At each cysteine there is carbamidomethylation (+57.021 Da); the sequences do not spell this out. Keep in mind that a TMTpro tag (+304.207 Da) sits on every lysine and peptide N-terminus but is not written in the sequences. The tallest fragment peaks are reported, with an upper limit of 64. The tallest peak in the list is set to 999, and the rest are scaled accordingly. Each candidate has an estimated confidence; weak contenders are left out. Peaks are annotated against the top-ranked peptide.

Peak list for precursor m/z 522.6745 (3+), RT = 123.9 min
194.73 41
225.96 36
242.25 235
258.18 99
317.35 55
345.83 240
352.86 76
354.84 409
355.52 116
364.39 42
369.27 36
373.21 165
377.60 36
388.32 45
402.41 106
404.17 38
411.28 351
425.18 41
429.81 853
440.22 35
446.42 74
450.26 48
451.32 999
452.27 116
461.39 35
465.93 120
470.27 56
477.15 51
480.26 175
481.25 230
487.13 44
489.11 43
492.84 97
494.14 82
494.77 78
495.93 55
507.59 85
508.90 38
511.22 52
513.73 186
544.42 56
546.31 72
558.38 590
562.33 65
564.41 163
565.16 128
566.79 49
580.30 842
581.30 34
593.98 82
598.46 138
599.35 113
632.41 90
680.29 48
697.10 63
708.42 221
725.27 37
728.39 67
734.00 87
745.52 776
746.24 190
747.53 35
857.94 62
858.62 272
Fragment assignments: y1 +K (451.32) | y2 +E (580.30) | y3 +Q (708.42) | y3^2 (354.84) | y4^2 +L (411.28) | b3 +LTL (632.41) | b4 +I (745.52) | b4^2 (373.21) | b5 +L (858.62) | b5^2 (429.81) | b6^2 +Q (494.14) | b7^2 +E (558.38) | y2-H2O (562.33) | y4-H2O^2 (402.41) | y1+i (452.27) | y2+i (581.30)
Top candidate: LTLILQEK, 98%
Calculated monoisotopic mass: 1565.0049 Da
Share of listed intensity explained: 60%
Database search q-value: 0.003
Measured neutral mass: 1565.002 Da
Order taken from the database: L1-L3

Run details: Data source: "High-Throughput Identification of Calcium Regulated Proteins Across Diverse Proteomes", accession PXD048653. The biological material was derived from Homo sapiens. Proteome integral solubility alteration (PISA) thermal stability assays were used to find proteins whose thermostability changes with calcium, across human cell lysate, yeast lysate and mouse mitochondria. In these runs, HEK293T lysates treated with EGTA, calcium, magnesium or calcium plus magnesium were heated over a 42-62 °C gradient, and the soluble fractions were TMTpro-multiplexed and fractionated. Recorded for this sample: strain: HEK293T; material: cell lysate, soluble fraction after heating; treatment: thermal gradient 42-62 °C (PISA); fraction: 3. Proteins were subjected to digestion with trypsin. Measured on Orbitrap Eclipse (CID). Fragments were measured at unit resolution, so match them within 0.5 m/z.